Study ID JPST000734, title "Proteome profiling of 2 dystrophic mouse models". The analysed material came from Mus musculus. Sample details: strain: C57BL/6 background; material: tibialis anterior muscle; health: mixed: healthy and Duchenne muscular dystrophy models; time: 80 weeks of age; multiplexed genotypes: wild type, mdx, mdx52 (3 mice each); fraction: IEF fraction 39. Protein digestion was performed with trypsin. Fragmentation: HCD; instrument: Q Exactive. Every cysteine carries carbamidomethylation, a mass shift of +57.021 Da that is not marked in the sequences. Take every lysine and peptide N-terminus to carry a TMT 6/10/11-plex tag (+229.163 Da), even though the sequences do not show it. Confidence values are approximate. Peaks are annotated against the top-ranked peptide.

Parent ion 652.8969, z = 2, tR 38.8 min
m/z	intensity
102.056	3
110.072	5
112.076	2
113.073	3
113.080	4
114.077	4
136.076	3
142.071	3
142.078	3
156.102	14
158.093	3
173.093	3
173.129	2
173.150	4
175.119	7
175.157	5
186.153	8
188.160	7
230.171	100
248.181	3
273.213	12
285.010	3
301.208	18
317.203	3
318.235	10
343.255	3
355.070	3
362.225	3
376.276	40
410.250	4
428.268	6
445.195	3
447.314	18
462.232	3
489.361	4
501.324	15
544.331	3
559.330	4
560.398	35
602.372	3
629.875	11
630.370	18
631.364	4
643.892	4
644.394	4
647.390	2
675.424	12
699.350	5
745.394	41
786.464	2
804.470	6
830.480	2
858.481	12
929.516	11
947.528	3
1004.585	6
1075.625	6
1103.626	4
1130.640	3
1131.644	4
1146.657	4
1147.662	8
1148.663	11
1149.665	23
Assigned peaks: 376.276 y(1) +K, 447.314 y(2) +A, 560.398 y(3) +L, 675.424 y(4) +D, 804.470 y(5) +E, 317.203 b(1) +S, 501.324 b(3) +IA, 630.370 b(4) +E, 745.394 b(5) +D, 858.481 b(6) +L, 929.516 b(7) +A, 786.464 y(5)-H2O, 602.372 a(4), 830.480 a(6), 643.892 parent-H2O^2, 102.056 immonium E, 230.171 intact tag, 644.394 parent-H2O^2 isotope
Possible identities: {"SIAEDLAK": "99%"}
Modified residues: only the fixed ones
Molecular formula: C52[13C]8H103N11[15N]2O18
Mass error: +3.0 ppm
Bond coverage: 6 of 7
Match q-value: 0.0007
Protein match: AKNA domain containing 1 (Aknad1, E9Q8N6)
Taxon: Mus musculus
Observed mass: 1303.779 Da